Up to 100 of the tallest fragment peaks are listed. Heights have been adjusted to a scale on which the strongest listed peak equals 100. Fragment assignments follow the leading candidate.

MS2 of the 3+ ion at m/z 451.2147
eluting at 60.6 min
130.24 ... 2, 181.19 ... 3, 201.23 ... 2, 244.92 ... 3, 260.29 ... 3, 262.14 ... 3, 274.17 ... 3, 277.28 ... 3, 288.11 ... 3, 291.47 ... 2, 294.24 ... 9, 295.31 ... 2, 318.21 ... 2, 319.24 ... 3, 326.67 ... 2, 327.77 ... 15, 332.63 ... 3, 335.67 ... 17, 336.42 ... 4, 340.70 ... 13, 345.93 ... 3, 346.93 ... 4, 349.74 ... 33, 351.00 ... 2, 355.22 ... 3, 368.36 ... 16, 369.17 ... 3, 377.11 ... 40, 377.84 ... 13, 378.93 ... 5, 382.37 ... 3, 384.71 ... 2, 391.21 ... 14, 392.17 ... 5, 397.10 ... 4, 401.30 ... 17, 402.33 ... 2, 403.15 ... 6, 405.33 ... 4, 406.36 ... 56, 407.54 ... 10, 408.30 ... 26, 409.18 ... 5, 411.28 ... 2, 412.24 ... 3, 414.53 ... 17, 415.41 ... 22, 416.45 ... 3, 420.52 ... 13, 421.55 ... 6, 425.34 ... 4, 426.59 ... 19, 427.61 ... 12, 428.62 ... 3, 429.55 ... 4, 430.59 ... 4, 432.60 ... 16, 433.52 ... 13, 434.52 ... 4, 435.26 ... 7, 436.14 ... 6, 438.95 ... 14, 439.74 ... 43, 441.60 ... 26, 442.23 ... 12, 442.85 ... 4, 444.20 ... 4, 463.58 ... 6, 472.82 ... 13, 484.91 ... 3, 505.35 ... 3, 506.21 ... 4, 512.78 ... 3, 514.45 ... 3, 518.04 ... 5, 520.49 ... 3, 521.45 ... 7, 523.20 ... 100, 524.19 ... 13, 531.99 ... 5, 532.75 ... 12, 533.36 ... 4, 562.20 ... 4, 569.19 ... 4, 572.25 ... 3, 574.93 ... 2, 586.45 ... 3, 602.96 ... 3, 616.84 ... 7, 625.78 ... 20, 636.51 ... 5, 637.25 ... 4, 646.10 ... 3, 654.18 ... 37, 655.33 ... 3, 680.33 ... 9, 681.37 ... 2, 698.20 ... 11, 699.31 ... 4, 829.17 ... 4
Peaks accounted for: 181.19: y1; 294.24: y2; 408.30: y3; 523.20: y4; 654.18: y5; 327.77: y5(2+); 420.52: y6(2+); 532.75: y8(2+); 625.78: y9(2+); 288.11: b2; 698.20: b5; 349.74: b5(2+); 415.41: b6(2+); 472.82: b7(2+); 391.21: y3-17; 340.70: b5-18(2+); 406.36: b6-18(2+); 392.17: y3-17 M+1; 409.18: y3 M+1; 524.19: y4 M+1; 655.33: y5 M+1; 699.31: b5 M+1
Proposed sequence: TWHSWMDNIR(+6.02) (confidence 99%)
Modified residues: a heavy SILAC label on R10 | Chemical formula: C54[13C]6H84N18O16S | Calculated monoisotopic mass: 1350.6235 Da | Intensity explained: 45% | Bonds covered: 8 of 9 | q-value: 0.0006 | Source protein: Valine--tRNA ligase (Vars1, Q9Z1Q9) | Residues: 707-716 | Taxon: Mus musculus | Residues the ladder does not order: H3-S4

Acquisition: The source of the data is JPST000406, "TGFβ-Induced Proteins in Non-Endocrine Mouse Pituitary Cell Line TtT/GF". Sample: Mus musculus. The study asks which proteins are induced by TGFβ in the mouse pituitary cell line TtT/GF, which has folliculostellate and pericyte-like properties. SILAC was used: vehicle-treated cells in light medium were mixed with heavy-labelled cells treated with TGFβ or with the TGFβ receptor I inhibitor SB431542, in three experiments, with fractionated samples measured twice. Experimental condition: strain: TtT/GF; material: cultured cells; silac mix: vehicle (light) and TGFβ (heavy); fraction: fraction 14. Proteolysis was carried out with trypsin. Instrument = LTQ Orbitrap. Fragments were measured at unit resolution, so match them within 0.5 m/z.